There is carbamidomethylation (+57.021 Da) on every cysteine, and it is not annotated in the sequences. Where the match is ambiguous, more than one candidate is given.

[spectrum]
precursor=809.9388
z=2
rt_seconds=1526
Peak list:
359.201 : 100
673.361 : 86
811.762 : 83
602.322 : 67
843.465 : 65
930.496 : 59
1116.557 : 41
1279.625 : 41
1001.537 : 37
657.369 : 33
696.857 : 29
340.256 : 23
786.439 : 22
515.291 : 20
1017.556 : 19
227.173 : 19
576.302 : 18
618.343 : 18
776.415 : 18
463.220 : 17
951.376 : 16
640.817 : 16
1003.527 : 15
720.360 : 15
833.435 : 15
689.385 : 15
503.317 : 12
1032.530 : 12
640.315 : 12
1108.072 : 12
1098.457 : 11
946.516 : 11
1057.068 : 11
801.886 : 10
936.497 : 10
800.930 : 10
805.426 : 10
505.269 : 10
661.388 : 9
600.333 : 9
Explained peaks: {"y(3)": 359.20, "y(5)": 515.29, "y(6)": 602.32, "y(7)": 673.36, "y(8)": 786.44, "precursor-H2O^2": 800.93, "b(8)": 833.44, "b(9)": 946.52, "b(10)": 1017.56}
Candidate peptides:
1. (+26.02)-ALIYTASSLASGVPSR 25%

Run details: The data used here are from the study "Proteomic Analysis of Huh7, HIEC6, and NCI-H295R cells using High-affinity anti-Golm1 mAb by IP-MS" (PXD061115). Sample source (organism): Homo sapiens. Experimental condition: strain: NCI-H295R; treatment: control IgG pull-down; extract: immunoprecipitation. Digestion enzyme: trypsin. The mass spectrometer used for acquisition was Bruker Daltonics timsTOF series.